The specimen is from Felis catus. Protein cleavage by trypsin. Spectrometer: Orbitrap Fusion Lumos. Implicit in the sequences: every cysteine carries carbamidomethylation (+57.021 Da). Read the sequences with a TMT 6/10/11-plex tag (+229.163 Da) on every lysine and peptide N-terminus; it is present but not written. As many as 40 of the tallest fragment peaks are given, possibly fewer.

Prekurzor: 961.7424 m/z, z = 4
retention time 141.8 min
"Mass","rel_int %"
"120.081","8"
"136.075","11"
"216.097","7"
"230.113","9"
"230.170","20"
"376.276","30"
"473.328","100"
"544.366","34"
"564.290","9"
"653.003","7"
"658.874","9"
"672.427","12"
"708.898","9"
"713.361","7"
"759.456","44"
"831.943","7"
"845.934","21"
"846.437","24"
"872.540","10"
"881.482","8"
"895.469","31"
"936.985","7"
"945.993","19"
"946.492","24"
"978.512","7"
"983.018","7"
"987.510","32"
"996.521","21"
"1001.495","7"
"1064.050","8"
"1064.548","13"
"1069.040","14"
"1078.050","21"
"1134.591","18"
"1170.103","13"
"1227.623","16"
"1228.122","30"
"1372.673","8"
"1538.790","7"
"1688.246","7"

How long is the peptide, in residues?
27 residues.

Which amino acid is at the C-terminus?
K = lysine.

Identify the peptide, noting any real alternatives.
AWEVNKETNCVTTYLADCETQLSQAPK - 0.99

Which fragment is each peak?
| m/z | ion |
|---|---|
| 136.075 | Y immonium |
| 216.097 | int. TN |
| 230.113 | int. TQ |
| 230.170 | whole tag |
| 376.276 | y1+ |
| 473.328 | y2+ |
| 544.366 | y3+ |
| 672.427 | y4+ |
| 708.898 | b8++ |
| 759.456 | y5+ |
| 845.934 | b10++ |
| 846.437 | b10++ isotope |
| 872.540 | y6+ |
| 895.469 | b11++ |
| 936.985 | b12-H2O++ |
| 945.993 | b12++ |
| 946.492 | b12++ isotope |
| 987.510 | b13-H2O++ |
| 996.521 | b13++ |
| 1069.040 | b14-H2O++ |
| 1078.050 | b14++ |
| 1134.591 | b15++ |
| 1170.103 | b16++ |
| 1227.623 | b17++ |
| 1228.122 | b17++ isotope |

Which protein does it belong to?
fatty acid amide hydrolase (FAAH, A0ABI8A8D0), residues 189 to 215.